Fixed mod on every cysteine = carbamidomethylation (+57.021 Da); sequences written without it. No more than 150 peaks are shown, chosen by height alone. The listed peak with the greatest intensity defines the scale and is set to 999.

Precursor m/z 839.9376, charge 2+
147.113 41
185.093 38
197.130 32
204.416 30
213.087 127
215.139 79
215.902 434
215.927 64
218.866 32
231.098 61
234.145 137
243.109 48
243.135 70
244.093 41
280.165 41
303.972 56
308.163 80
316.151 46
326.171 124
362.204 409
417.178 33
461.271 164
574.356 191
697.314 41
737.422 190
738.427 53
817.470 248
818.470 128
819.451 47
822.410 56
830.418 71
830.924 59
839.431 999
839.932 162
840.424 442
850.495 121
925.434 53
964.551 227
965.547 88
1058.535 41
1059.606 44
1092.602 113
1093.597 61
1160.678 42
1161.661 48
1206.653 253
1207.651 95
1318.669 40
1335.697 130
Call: ETLENQNLYLVGASK
Probability: 99%
Mods: none; Molecular formula: C73H119N19O26; Calculated mass: 1677.8574 Da; Intensity explained: 51%; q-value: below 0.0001
Annotated peaks: [(147.113, "y1"), (234.145, "y2"), (362.204, "y4"), (461.271, "y5"), (574.356, "y6"), (737.422, "y7"), (850.495, "y8"), (964.551, "y9"), (1092.602, "y10"), (1206.653, "y11"), (1335.697, "y12"), (231.098, "b2"), (1318.669, "y12-NH3"), (213.087, "b2-H2O"), (326.171, "b3-H2O"), (697.314, "b6-H2O"), (925.434, "b8-NH3"), (839.932, "precursor++"), (197.130, "int TL-H2O"), (215.139, "int TL"), (243.109, "int NQ"), (243.135, "int LE"), (244.093, "int EN"), (738.427, "y7 isotope"), (965.547, "y9 isotope"), (1093.597, "y10 isotope"), (1207.651, "y11 isotope")]

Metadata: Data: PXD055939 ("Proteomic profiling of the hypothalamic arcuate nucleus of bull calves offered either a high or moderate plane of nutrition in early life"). The specimen is from Bos taurus. The sample: material: hypothalamic arcuate nucleus. For digestion, trypsin was used. These are HCD spectra acquired on Q Exactive HF.